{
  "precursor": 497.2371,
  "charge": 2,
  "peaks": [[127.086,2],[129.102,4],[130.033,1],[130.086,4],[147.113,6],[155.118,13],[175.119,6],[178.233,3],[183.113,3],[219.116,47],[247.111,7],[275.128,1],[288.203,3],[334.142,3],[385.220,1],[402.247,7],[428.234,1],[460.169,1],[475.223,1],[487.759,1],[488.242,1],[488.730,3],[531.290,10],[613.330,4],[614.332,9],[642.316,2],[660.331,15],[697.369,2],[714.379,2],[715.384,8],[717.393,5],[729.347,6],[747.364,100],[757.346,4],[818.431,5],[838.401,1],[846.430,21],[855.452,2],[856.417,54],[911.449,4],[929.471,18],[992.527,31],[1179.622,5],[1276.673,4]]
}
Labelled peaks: 175.12 y1, 183.11 b2-CH4SO, 219.12 a2, 247.11 b2, 288.20 y2, 334.14 b3, 385.22 y3-NH3, 402.25 y3, 460.17 internal SEEN, 488.73 p-NH3++, 531.29 y4, 642.32 y5-H2O, 660.33 y5, 729.35 y6-H2O, 747.36 y6, 846.43 y7
Interpretation: M(ox)VSEENIR [0.99]
Mods: oxidation on M1 | Calculated mass: 992.4597 Da | Precursor mass error: -0.0 ppm | Source protein: Bifunctional lysine-specific demethylase and histidyl-hydroxylase (LOC113505739, A0A7E5WU31) | Residues the ladder does not order: none

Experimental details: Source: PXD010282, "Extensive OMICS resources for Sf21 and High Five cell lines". Species in the dataset: Spodoptera frugiperda and Trichoplusia ni. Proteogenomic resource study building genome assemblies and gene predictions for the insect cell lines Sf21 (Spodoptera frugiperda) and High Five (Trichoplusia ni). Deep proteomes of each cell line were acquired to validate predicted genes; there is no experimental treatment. Sample details: strain: High Five; material: cells; extract: tryptic peptides, high pH reversed-phase prefractionated; method: MaxQuant Andromeda peak list, HCD FTMS. The peptides result from digestion with trypsin. Charge deconvolution was applied to those fragments whose charge was readable.